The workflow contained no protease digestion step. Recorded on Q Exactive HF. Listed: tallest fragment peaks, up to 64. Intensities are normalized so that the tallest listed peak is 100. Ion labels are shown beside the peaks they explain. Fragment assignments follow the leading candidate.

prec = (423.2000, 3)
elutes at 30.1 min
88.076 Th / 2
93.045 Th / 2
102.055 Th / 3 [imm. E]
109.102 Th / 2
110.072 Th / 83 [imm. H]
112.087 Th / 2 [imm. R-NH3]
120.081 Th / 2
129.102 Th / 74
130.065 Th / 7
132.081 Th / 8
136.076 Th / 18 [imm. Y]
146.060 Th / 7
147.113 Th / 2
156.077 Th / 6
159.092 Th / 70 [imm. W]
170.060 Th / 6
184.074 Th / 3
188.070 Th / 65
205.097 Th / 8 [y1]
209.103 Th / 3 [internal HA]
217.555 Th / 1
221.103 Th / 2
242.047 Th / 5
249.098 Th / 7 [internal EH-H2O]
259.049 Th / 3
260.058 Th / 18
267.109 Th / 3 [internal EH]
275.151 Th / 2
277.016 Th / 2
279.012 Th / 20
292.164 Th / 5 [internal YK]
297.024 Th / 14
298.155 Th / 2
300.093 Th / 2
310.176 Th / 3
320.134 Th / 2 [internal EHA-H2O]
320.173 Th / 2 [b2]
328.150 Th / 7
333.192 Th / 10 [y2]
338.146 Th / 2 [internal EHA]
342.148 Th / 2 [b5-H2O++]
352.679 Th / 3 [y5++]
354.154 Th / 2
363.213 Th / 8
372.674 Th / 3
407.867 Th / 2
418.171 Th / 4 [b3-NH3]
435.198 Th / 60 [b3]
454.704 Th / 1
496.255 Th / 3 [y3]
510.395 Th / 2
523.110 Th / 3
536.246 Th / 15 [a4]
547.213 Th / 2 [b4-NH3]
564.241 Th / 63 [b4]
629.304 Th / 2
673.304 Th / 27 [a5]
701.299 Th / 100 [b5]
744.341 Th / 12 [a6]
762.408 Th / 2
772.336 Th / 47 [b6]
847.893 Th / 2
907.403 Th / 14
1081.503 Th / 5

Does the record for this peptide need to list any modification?
None.

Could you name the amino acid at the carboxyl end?
It is tryptophan (W).

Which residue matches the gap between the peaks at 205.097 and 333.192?
Taking the difference yields 128.095, in agreement with lysine (K), residue mass 128.095.

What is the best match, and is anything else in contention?
RYDEHAYKW, high

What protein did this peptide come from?
Gamma-butyrobetaine dioxygenase (BBOX1, O75936), residues 132 to 140.

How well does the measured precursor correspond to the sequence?
Theoretical m/z = 423.2000, thus error = 0.0 ppm.

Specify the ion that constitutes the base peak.
m/z 701.299 = b5; the first 5 residues (RYDEH), charge 1+.

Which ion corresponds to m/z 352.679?
Assignment for m/z 352.679: y5++, i.e. the last 5 residues (HAYKW), charge 2+.